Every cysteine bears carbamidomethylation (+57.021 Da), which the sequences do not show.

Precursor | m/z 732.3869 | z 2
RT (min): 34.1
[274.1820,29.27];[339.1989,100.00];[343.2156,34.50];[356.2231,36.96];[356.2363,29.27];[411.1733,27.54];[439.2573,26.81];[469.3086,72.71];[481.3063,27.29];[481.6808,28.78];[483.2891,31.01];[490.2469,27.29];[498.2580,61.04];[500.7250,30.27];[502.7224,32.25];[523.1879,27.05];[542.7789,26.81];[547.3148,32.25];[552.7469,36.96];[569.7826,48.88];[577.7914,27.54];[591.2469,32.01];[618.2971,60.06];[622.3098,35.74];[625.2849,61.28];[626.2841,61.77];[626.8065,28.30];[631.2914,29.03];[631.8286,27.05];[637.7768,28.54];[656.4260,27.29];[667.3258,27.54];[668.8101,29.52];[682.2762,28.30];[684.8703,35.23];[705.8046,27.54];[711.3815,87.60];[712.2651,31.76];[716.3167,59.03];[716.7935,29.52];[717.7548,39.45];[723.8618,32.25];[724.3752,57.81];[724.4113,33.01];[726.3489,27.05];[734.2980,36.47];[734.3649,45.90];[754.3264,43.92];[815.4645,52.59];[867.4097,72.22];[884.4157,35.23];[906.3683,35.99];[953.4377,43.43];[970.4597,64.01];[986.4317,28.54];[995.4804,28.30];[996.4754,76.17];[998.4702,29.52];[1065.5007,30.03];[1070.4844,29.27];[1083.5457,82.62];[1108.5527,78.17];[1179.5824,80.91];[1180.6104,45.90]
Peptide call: IK[Carbamyl]AIQLEYSEAR - 0.65; [Carbamyl]-IKAIQLEYSEAR - 0.25
Peak identities, taking the likeliest candidate: 339.1989 (b3-NH3), 356.2231 (b3), 469.3086 (b4), 625.2849 (y5), 667.3258 (y11-NH3++), 723.8618 (prec-NH3++), 754.3264 (y6), 867.4097 (y7), 995.4804 (y8), 1108.5527 (y9), 1179.5824 (y10)

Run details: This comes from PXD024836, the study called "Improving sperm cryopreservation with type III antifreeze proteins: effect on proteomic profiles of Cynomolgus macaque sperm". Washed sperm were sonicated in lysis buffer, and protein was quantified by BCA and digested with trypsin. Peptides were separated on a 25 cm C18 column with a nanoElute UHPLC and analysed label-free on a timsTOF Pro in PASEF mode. Sample details: organism: Macaca fascicularis; material: sperm. Digestion of the proteins employed trypsin. MS/MS acquired on timsTOF Pro.